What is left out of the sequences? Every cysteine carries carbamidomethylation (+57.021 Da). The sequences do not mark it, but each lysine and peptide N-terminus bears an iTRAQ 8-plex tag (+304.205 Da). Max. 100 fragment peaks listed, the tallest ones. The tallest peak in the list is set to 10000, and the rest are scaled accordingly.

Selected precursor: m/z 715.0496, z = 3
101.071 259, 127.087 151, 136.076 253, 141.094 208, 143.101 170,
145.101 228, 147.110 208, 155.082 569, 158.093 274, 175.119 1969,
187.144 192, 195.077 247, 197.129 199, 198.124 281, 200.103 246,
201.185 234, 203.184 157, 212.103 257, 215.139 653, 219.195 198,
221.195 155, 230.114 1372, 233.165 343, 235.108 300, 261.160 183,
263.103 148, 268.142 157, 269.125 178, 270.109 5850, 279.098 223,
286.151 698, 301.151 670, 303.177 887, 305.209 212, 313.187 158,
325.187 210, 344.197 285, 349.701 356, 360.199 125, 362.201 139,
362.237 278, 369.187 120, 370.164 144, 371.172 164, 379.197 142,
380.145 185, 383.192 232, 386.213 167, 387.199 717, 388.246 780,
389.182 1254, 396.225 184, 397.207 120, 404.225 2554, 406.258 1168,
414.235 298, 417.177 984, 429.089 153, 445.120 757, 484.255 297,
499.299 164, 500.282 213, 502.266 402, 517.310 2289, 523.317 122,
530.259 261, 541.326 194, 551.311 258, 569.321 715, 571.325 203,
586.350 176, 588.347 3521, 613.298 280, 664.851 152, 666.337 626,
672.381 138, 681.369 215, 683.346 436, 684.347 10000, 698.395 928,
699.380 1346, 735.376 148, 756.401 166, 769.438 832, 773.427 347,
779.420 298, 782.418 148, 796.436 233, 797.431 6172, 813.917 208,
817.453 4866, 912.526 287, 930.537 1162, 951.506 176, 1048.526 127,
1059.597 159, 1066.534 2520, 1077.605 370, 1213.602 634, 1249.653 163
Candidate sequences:
1. TYDLPGDFLTQALTQR | 0.99
Mods: only the fixed ones
Elemental formula: C89[13C]7H151N24[15N]O30
Theoretical neutral mass: 2142.1264 Da
Mass error: +0.3 ppm
Explained intensity: 86%
Protein: E3 UFM1-protein ligase 1 (Ufl1, B2GV24)
Neutral mass: 2142.127 Da
Fragment ions:
immonium Q 101.07
internal-PG-CO 127.09
immonium Y 136.08
internal-PG 155.08
y1-NH3 158.09
y1 175.12
internal-LT-CO 187.14
internal-LT-H2O 197.13
internal-QA 200.10
internal-TQ-H2O 212.10
internal-LT 215.14
internal-TQ 230.11
internal-FL-CO 233.17
internal-DF-CO 235.11
internal-FL 261.16
internal-DF 263.10
internal-PGD 270.11
internal-YD 279.10
y2-NH3 286.15
internal-TQA 301.15
y2 303.18
cleaved tag 305.21
internal-QAL 313.19
internal-FLT-H2O 344.20
y6-H2O++ 349.70
internal-FLT 362.20
internal-DLPG 383.19
y3-H2O 386.21
y3-NH3 387.20
y3 404.23
b1 406.26
internal-LTQA 414.24
internal-PGDF 417.18
y4-H2O 499.30
y4-NH3 500.28
y4 517.31
internal-PGDFL 530.26
a2 541.33
b2-H2O 551.31
b2 569.32
y5-NH3 571.33
y5 588.35
y12-H2O++ 664.85
b3-H2O 666.34
b3 684.35
y6-H2O 698.40
y6-NH3 699.38
a4 769.44
b4-H2O 779.42
b4 797.43
y7 817.45
y8-H2O 912.53
y8 930.54
b6 951.51
b7-H2O 1048.53
y9-H2O 1059.60
b7 1066.53
y9 1077.61
b8 1213.60
y11 1249.65

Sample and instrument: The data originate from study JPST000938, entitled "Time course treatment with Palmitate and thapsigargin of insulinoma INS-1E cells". Species sampled: Rattus rattus. The sample: material: INS-1E insulinoma cells; strain: INS-1E. The enzyme used for digestion was trypsin. Acquisition: HCD on LTQ Orbitrap Velos.